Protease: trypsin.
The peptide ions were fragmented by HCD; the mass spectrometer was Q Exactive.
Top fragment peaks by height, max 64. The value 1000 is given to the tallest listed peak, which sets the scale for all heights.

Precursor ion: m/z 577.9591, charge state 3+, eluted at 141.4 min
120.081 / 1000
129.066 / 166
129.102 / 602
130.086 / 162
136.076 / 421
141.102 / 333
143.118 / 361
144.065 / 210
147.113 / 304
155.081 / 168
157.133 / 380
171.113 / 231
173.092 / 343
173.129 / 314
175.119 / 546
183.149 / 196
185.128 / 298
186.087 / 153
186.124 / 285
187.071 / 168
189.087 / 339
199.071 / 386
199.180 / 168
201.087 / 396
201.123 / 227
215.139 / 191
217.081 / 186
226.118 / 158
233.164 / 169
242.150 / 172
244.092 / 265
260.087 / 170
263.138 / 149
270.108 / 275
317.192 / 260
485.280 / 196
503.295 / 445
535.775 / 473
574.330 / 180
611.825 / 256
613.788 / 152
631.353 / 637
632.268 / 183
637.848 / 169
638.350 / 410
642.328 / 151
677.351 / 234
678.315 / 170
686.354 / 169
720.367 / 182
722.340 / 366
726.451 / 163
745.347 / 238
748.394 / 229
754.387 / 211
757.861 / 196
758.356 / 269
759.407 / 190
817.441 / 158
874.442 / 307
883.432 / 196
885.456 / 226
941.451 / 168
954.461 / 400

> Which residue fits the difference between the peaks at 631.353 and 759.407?
A difference of 128.054 is observed; it matches glutamine (Q), residue mass 128.059.

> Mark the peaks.
157.133 (a2); 175.119 (y1); 185.128 (b2); 242.150 (internal VAA); 317.192 (y3); 485.280 (y5-H2O); 503.295 (y5); 574.330 (y6); 631.353 (y7); 632.268 (b6); 745.347 (b7); 759.407 (y8); 874.442 (y9)

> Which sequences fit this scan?
AIEC[+57.0215]SALIDQGASVAAR - secure, 99%

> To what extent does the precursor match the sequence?
The mass error is -3.8 ppm, as the calculated m/z is 577.9613.